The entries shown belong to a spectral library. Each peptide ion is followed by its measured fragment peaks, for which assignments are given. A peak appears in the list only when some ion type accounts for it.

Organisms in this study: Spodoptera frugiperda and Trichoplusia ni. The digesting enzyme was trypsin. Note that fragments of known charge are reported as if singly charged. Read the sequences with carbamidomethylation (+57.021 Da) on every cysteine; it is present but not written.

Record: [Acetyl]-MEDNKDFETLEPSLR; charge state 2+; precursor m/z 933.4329
146.06 = 5.5 a1
175.12 = 16.2 y1
455.26 = 7.5 y4-NH3
472.29 = 73.8 y4
601.34 = 8.0 y5
667.85 = 5.8 y11²⁺
714.43 = 10.3 y6
775.29 = 6.2 b6
815.47 = 33.1 y7
924.92 = 5.5 parent-NH3²⁺
944.51 = 29.7 y8
1091.57 = 70.1 y9
1206.61 = 100.0 y10
1334.70 = 8.0 y11
ID confidence: 0.99

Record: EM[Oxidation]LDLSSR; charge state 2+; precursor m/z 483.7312
173.13 = 4.5 internal-LS-CO
175.12 = 6.4 y1
183.11 = 3.6 internal-LS-H2O
201.12 = 3.4 internal-LS
213.09 = 5.5 b2-CH4SO
259.08 = 51.4 b2-H2O
277.08 = 11.9 b2
332.16 = 4.4 y3-NH3
349.19 = 31.4 y3
462.27 = 58.3 y4
487.19 = 5.8 b4-H2O
559.28 = 7.0 y5-H2O
577.30 = 68.0 y5
690.37 = 100.0 y6
ID confidence: 0.99

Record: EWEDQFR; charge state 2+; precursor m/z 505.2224
158.09 = 1.9 y1-NH3
159.09 = 4.4 W immonium
175.12 = 13.4 y1
227.07 = 3.1 internal-ED-H2O
244.09 = 2.8 internal-DQ
245.08 = 1.4 internal-ED
288.13 = 14.5 a2
298.12 = 26.4 b2-H2O
305.16 = 3.8 y2-NH3
316.13 = 2.2 b2
322.19 = 18.9 y2
427.16 = 3.5 b3-H2O
433.22 = 14.2 y3-NH3
450.25 = 30.7 y3
542.19 = 1.9 b4-H2O
547.27 = 1.3 y4-H2O
548.25 = 5.7 y4-NH3
565.27 = 56.6 y4
676.30 = 28.4 y5-H2O
694.32 = 100.0 y5
880.39 = 5.2 y6
ID confidence: 0.99